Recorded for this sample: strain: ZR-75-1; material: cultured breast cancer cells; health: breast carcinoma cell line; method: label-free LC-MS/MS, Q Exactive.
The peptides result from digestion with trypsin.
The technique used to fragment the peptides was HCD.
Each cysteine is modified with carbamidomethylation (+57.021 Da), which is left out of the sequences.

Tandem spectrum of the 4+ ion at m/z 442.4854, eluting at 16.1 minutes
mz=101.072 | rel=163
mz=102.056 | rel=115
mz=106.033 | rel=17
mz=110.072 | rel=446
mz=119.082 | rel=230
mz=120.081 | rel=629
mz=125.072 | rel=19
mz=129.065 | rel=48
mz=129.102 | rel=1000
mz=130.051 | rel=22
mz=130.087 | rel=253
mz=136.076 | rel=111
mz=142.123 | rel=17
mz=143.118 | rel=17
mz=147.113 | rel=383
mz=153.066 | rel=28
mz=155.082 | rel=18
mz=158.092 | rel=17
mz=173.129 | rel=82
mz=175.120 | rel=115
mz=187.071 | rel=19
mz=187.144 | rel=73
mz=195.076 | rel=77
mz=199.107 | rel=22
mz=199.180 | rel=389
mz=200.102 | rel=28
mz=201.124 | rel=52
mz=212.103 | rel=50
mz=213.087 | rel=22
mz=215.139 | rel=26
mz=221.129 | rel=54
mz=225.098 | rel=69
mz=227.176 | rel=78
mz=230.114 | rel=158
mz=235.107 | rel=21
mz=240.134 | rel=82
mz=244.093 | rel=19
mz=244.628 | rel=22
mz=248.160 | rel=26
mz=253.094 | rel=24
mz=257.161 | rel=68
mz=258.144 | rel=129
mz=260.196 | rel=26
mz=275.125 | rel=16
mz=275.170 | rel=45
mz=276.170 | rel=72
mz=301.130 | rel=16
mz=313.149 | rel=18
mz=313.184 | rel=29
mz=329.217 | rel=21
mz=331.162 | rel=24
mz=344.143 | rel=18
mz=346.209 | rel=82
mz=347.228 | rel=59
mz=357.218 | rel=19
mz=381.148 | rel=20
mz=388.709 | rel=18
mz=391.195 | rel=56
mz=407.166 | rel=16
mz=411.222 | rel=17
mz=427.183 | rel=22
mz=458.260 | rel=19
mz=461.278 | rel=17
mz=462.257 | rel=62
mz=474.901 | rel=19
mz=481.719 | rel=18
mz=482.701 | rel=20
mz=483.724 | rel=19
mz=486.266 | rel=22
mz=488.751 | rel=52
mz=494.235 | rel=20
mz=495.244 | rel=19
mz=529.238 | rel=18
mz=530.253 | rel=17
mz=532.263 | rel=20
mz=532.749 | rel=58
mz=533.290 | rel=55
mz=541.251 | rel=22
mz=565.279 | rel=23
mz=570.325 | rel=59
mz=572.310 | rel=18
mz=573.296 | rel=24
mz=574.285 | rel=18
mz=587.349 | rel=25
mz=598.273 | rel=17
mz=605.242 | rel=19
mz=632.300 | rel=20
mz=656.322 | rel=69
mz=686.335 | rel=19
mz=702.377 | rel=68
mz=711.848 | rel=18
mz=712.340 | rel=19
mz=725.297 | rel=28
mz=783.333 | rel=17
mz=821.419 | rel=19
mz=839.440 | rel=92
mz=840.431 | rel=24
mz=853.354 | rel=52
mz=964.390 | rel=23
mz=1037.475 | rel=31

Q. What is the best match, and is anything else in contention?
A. LITQTFSHHN[+0.9840]QLAQK (fairly confident, 95%)

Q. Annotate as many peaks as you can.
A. 101.072: immonium Q; 110.072: immonium H; 120.081: immonium F; 129.102: y1-18; 130.087: y1-17; 147.113: y1; 187.144: internal-IT-28; 199.180: a2; 200.102: internal-AQ; 212.103: internal-TQ-18; 215.139: internal-IT; 225.098: internal-SH; 227.176: b2; 230.114: internal-TQ; 235.107: internal-FS; 244.093: internal-N[+0.9840]Q; 253.094: internal-HN[+0.9840]; 257.161: y2-18; 258.144: y2-17; 275.125: internal-HH; 275.170: y2; 313.149: internal-TQT-18; 313.184: internal-QLA; 331.162: internal-TQT; 346.209: y3; 381.148: internal-HN[+0.9840]Q; 488.751: y8^2; 494.235: internal-HN[+0.9840]QL; 532.263: y9^2; 570.325: y5-17; 587.349: y5; 656.322: y11^2; 702.377: y6; 711.848: y12-17^2; 839.440: y7

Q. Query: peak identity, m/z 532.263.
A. The signal at m/z 532.263 is annotated y9^2: the last 9 residues (SHHNQLAQK), charge 2+.

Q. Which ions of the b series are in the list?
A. b2.

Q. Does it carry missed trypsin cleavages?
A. There are none.